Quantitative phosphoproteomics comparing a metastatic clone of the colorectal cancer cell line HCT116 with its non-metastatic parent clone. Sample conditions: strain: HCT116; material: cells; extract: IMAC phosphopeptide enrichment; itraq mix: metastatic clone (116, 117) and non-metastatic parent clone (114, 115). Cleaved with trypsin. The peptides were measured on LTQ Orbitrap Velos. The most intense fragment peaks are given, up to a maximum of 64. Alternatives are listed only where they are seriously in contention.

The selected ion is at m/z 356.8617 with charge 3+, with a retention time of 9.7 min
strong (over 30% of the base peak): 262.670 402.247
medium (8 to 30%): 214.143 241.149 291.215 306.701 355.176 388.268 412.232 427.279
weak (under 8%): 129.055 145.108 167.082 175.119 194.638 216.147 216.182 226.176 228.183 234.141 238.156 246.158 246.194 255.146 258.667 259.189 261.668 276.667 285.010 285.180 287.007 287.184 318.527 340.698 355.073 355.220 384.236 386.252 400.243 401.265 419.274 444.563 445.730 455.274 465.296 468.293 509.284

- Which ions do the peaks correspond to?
  145.108 intact tag; 216.147 b1; 258.667 y3++; 259.189 a2; 287.184 b2; 291.215 y1; 386.252 b3; 401.265 y2-H2O; 402.247 y2-NH3; 419.274 y2; 455.274 b4-H3PO4

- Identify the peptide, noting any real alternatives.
  [iTRAQ4plex]-AAVS[Phospho]PQK[iTRAQ4plex]
Chance of being right: 99%

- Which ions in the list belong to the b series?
  b1, b2 and b3.

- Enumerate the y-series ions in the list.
  y1, y2 and y3.